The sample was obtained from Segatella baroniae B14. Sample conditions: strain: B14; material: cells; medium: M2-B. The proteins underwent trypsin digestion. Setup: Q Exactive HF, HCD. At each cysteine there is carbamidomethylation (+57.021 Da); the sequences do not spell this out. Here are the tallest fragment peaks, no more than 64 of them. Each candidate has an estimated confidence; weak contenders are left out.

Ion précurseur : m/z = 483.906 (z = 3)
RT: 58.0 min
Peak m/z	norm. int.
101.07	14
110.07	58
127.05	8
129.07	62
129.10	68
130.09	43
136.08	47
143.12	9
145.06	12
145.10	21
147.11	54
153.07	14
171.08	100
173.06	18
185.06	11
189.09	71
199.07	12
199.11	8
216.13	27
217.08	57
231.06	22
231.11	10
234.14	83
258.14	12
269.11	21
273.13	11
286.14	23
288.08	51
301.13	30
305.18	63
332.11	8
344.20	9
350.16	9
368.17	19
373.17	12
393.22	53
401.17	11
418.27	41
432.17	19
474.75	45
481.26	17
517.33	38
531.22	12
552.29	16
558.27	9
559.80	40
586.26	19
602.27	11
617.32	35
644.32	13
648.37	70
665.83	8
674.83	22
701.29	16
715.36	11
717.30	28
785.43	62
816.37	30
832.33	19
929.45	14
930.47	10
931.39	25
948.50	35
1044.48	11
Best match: TDDGLYHMVIASK
Probability correct: 99%
Alternative assignments: nothing close
Molecular formula: C63H100N16O21S
Intensity explained: 72%
Species: Segatella baroniae
Observed mass: 1448.696 Da
Interpreted peaks:
ion	m/z
imm H	110.07
y1-18	129.10
y1-17	130.09
imm Y	136.08
internal DG-28	145.06
y1	147.11
internal DG	173.06
a2	189.09
b2-18	199.07
y2-18	216.13
b2	217.08
internal DD	231.06
internal MV	231.11
y2	234.14
internal HM	269.11
internal YH-28	273.13
internal DGL	286.14
internal DDG	288.08
internal YH	301.13
y3	305.18
b3	332.11
internal MVI	344.20
internal HMV	368.17
y7^2+	393.22
internal DDGL	401.17
y4	418.27
internal YHM	432.17
y8^2+	474.75
internal HMVI	481.26
y5	517.33
y10^2+	559.80
y11^2+	617.32
y6	648.37
y12-18^2+	665.83
y12^2+	674.83
y7	785.43
y8	948.50